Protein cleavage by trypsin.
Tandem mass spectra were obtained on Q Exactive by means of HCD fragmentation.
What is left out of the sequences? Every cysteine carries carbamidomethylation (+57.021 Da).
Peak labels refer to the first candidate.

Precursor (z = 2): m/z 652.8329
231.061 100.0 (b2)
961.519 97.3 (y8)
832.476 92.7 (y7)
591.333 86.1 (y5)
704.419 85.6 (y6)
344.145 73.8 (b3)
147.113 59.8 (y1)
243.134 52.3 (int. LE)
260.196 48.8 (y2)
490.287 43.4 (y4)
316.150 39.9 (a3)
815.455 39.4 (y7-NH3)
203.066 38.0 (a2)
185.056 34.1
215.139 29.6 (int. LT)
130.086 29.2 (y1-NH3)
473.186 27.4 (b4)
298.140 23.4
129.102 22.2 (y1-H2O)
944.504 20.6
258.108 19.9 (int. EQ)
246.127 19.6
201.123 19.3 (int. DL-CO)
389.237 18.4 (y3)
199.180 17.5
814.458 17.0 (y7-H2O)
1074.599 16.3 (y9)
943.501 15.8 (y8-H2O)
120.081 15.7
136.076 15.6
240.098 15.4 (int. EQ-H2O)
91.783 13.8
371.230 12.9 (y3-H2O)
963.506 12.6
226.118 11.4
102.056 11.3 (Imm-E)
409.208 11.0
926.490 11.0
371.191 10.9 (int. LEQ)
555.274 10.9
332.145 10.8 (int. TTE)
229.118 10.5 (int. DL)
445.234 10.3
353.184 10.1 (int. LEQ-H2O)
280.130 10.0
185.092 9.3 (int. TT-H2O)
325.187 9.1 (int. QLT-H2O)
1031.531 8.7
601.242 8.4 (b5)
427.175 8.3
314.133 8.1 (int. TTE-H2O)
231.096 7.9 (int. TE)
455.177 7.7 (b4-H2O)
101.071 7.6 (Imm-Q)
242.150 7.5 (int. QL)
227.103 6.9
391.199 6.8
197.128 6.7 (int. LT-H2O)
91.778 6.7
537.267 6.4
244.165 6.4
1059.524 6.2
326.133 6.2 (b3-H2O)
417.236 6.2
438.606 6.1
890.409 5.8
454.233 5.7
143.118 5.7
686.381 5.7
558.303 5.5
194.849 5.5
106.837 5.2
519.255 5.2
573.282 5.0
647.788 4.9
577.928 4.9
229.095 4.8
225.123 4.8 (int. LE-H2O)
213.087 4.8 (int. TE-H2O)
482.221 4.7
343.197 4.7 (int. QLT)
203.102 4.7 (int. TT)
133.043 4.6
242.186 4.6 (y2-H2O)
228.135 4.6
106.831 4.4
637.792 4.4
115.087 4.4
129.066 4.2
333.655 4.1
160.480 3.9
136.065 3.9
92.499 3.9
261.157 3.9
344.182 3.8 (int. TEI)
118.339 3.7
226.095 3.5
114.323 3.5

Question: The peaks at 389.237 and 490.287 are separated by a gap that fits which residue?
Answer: The step is 101.050; threonine (T) has residue mass 101.048 and matches it.

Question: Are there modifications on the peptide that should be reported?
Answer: No modifications to list.

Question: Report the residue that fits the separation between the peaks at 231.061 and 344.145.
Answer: The match is leucine or isoleucine (L/I): gap 113.084, residue mass 113.084.

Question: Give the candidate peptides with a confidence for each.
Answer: DDLEQLTTEIK
Est. probability: 99%

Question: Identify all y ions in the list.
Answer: y1, y2, y3, y4, y5, y6, y7, y8 and y9.